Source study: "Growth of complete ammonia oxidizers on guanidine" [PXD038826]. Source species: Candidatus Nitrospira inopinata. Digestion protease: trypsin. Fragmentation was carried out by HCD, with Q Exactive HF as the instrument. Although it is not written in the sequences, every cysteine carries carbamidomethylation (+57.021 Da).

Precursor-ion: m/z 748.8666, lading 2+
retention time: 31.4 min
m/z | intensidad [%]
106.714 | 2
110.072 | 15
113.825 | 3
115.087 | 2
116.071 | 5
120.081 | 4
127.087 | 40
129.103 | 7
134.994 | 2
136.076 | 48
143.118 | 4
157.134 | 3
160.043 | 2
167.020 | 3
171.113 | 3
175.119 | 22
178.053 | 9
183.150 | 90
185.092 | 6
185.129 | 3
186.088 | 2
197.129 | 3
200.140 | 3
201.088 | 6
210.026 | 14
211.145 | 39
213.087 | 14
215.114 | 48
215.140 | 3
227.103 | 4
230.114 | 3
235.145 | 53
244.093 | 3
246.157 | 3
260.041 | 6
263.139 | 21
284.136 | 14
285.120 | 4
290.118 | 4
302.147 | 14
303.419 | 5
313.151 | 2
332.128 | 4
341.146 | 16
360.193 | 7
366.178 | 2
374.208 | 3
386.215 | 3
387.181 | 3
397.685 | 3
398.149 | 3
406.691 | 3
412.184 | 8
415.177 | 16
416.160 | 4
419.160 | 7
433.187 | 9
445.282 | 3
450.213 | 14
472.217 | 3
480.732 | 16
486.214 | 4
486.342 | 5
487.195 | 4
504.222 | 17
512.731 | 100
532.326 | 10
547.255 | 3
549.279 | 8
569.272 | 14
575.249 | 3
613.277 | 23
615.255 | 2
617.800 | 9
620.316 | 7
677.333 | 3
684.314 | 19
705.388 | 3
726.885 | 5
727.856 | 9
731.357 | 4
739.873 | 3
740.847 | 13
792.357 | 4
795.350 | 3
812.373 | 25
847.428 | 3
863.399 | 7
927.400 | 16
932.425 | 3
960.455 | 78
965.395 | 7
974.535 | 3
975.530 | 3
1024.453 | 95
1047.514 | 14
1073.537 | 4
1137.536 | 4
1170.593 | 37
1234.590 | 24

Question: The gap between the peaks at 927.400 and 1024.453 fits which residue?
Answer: With a residue mass of 97.053, proline (P) matches the gap of 97.053.

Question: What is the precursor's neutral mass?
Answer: 1495.719 Da; that is (m/z − 1.00728) times 2.

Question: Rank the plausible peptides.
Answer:
  YVPLPDQAYGM[+15.9949]AR, probability 99%

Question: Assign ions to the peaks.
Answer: 136.076 is immonium Y, 175.119 is y1, 183.150 is int PL-CO, 185.092 is int PD-CO, 197.129 is int VP, 211.145 is int PL, 213.087 is int PD, 235.145 is a2, 244.093 is int DQ, 246.157 is y2, 263.139 is b2, 341.146 is int PDQ, 360.193 is b3, 386.215 is y4-CH4SO, 406.691 is y7²⁺, 412.184 is int PDQA, 433.187 is y4-NH3, 450.213 is y4, 480.732 is y9-CH4SO²⁺, 504.222 is y9-NH3²⁺, 512.731 is y9²⁺, 549.279 is y5-CH4SO, 569.272 is y10²⁺, 575.249 is int PDQAY, 613.277 is y5, 617.800 is y11²⁺, 620.316 is y6-CH4SO, 684.314 is y6, 795.350 is y7-NH3, 812.373 is y7, 863.399 is y8-CH4SO, 927.400 is y8, 960.455 is y9-CH4SO, 1024.453 is y9, 1047.514 is b9, 1073.537 is y10-CH4SO, 1137.536 is y10, 1170.593 is y11-CH4SO, 1234.590 is y11

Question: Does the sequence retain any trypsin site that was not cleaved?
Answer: It has none.

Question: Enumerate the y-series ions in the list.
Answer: y1, y2, y4, y5, y6, y7, y8, y9, y10 and y11.

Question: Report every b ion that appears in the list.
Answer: b2, b3 and b9.